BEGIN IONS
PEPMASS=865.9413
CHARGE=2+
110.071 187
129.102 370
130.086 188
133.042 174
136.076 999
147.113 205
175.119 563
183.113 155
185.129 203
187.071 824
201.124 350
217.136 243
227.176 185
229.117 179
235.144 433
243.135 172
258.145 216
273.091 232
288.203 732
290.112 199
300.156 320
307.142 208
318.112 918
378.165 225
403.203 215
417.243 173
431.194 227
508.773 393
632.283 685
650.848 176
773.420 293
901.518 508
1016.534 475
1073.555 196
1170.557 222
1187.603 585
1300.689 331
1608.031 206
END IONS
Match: GEMLLNGDKQEVEIR
Estimated probability: 99%
Alternatives: n/a
Mods: none | Formula: C72H123N21O26S | Calculated mass: 1729.8669 Da | Error: +0.7 ppm | Intensity explained: 58% | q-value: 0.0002
Assigned peaks: b3 318.11, b2 187.07, y2 288.20, y10 1187.60, y1 175.12, y7 901.52, y8 1016.53, y8²⁺ 508.77, internal EV-CO 201.12, y11 1300.69, y6 773.42, b4 431.19, a4 403.20, a3 290.11, y9 1073.56, internal LL 227.18, internal EV 229.12, y11²⁺ 650.85, y3 417.24, internal EI 243.14

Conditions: In terms of species, the sample is from Mus musculus. Conditions of this sample: material: small intestine-derived extracellular vesicles; treatment: high-fat diet; extract: ultracentrifugation and sucrose cushion EV pellet. The digesting enzyme was trypsin. For these measurements the instrument was Q Exactive HF.